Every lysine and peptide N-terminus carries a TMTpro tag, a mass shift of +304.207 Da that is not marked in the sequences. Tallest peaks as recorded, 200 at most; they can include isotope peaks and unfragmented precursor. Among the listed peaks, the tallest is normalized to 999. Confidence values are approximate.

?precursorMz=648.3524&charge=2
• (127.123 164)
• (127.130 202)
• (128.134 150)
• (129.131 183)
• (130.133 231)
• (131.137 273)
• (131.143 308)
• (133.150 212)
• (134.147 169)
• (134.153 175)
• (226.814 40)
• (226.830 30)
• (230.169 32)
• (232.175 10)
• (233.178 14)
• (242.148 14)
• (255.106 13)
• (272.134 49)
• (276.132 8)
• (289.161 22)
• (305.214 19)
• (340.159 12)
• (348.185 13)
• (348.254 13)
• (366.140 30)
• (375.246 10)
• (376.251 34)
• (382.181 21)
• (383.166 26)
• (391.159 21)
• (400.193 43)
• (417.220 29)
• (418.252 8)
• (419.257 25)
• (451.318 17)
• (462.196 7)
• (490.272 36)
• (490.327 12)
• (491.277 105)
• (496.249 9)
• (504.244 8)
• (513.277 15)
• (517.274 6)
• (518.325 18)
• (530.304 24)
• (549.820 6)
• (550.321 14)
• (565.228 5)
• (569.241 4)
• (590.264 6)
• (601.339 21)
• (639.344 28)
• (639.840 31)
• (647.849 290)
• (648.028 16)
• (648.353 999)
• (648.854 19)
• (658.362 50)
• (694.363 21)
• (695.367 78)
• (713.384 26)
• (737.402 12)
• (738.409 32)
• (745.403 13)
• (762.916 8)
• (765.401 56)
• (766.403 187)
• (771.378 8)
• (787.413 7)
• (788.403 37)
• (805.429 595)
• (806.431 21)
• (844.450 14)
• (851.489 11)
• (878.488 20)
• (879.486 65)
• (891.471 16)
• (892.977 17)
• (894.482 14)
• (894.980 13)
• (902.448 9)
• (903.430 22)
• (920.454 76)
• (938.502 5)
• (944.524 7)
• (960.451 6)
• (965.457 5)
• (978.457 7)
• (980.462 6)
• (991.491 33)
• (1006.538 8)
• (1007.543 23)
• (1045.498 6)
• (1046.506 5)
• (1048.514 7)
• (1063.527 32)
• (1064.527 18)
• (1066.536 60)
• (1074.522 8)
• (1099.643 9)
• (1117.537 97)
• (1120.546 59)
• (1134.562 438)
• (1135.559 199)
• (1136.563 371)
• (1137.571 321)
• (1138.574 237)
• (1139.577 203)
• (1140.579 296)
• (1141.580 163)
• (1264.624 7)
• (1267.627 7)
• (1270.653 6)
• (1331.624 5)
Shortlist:
1. ADFGAIQNR | secure
Modifications: only the fixed ones | Monoisotopic mass: 1294.6954 Da | Error: -4.0 ppm | Explained intensity: 57% | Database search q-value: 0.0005 | Protein: Flagellin (flaA, Q6MQQ2) | Measured neutral mass: 1294.690 Da
Annotated peaks: 127.123 (reporter ion); 127.130 (reporter ion); 128.134 (reporter ion); 129.131 (reporter ion); 130.133 (reporter ion); 131.137 (reporter ion); 131.143 (reporter ion); 133.150 (reporter ion); 134.147 (reporter ion); 134.153 (reporter ion); 242.148 (int. IQ); 272.134 (y(2)-NH3); 276.132 (int. FGA); 289.161 (y(2)); 305.214 (tag ion); 348.254 (a(1)); 376.251 (b(1)); 391.159 (int. DFGA); 400.193 (y(3)-NH3); 417.220 (y(3)); 491.277 (b(2)); 513.277 (y(4)-NH3); 530.304 (y(4)); 601.339 (y(5)); 639.344 (p-H2O++); 639.840 (p-NH3++); 648.353 (p++); 648.854 (p++ isotope); 658.362 (y(6)); 695.367 (b(4)); 738.409 (a(5)); 766.403 (b(5)); 788.403 (y(7)-NH3); 805.429 (y(7)); 806.431 (y(7) isotope); 851.489 (a(6)); 879.486 (b(6)); 902.448 (y(8)-H2O); 903.430 (y(8)-NH3); 920.454 (y(8)); 1007.543 (b(7))

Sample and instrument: The sample is from Bdellovibrio bacteriovorus HD100. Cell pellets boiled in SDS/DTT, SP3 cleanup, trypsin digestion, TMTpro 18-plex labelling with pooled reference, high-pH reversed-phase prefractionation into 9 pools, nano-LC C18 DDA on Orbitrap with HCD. Proteins were cut into peptides with trypsin. Spectra were acquired on Orbitrap Fusion Lumos.